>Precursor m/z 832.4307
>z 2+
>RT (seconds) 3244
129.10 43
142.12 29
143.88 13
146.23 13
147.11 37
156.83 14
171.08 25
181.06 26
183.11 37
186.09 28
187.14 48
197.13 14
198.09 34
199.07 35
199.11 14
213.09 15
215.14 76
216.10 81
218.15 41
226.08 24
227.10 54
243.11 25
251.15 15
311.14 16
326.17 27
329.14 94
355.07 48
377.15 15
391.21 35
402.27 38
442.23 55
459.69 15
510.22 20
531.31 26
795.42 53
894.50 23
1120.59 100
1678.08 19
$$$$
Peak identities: {"147.11": "y1 +K", "218.15": "y2 +A", "402.27": "y4 +AL", "531.31": "y5 +E", "795.42": "y7 +TY", "894.50": "y8 +V", "1120.59": "y10 +PE", "215.14": "b2 +IT", "129.10": "y1-H2O", "197.13": "b2-H2O", "187.14": "a2", "326.17": "internal PEV"}
Shortlist:
* ITSQNPEVTYEALAK (prob. 0.99)
Modified residues: none | Chemical formula: C73H118N18O26 | Precursor mass error: +0.2 ppm | Cleavages seen: 8 of 14 | Source protein: Chaperone protein ClpB (clpB, A0A0B6AXN6)

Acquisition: Origin (species): Priestia megaterium NBRC 15308 = ATCC 14581. The sample: strain: NBRC 15308 (ATCC 14581). Protease for the digest: trypsin. Instrument = Q Exactive.